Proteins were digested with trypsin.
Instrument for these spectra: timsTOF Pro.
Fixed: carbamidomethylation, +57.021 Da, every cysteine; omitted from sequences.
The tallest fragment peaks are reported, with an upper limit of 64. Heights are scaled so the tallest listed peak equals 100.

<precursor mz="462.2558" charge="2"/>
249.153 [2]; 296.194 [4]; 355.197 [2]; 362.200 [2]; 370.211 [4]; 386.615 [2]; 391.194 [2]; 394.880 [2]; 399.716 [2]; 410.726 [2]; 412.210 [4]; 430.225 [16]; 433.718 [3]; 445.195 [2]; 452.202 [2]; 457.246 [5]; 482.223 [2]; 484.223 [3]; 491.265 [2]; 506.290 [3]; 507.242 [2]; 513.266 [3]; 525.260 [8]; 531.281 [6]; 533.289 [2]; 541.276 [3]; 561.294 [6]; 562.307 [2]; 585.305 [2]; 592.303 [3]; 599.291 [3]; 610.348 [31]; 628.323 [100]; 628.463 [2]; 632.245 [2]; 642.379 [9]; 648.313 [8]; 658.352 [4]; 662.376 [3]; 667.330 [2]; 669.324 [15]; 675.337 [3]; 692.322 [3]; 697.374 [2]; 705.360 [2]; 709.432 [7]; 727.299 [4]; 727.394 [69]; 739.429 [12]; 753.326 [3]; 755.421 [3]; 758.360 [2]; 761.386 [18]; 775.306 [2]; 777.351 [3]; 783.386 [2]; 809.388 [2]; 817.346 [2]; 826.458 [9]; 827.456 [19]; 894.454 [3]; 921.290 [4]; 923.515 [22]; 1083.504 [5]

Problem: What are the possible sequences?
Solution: PVVPTPADK, secure, 99%

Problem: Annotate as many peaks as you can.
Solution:
y4: 430.23
y6 +PT: 628.32
y7 +V: 727.39
y8 +V: 826.46
b3 +PVV: 296.19
b7: 662.38
y4-H2O: 412.21
y5-H2O: 513.27
y7-H2O^2: 355.20
prec: 923.52
internal PTPAD: 482.22

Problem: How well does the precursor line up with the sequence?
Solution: Theoretical m/z = 462.2635, thus error = -16.6 ppm.

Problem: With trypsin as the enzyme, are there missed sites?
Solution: No, none.

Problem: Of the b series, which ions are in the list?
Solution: b3 and b7.

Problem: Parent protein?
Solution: SGS-domain-containing protein (PDIGIT_LOCUS2758, A0A9W4U5M4), residues 171 to 179.